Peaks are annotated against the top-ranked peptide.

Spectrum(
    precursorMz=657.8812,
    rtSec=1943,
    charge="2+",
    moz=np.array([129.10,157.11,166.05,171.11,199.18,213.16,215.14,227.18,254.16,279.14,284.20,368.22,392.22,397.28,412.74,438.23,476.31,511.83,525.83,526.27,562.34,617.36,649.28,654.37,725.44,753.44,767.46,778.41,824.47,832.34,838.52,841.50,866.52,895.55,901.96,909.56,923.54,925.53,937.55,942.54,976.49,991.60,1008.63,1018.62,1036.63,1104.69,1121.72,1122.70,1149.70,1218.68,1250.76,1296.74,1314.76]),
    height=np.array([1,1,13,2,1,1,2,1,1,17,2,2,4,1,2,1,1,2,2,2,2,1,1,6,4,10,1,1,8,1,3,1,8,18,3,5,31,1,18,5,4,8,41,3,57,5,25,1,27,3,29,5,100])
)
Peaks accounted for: 166.05 y1, 215.14 y2-64, 254.16 b2, 279.14 y2, 284.20 internal-AVL, 368.22 b7-18^2, 392.22 y3, 397.28 internal-AVLL, 412.74 b8^2, 526.27 b5, 654.37 b6, 725.44 a7, 753.44 b7, 824.47 b8, 895.55 a9, 923.54 b9, 1008.63 a10, 1018.62 b10-18, 1036.63 b10, 1149.70 b11, 1314.76 parent
Assignment: RPNGTKVAVLLM[Oxidation]
Reliability: high, 99%
Mods: oxidation on M12 | Chemical formula: C57H103N17O16S | Bonds covered: 8 of 11 | Source protein: Atlastin-2 (ATL2, Q8NHH9) | Protein's organism: Homo sapiens | Precursor neutral mass: 1313.748 Da | Stretches of unproven order: R1-P2, N3-T5

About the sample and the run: Material from Homo sapiens was analysed. Take into account that no protease digestion was applied to these peptides. The data come from Q Exactive.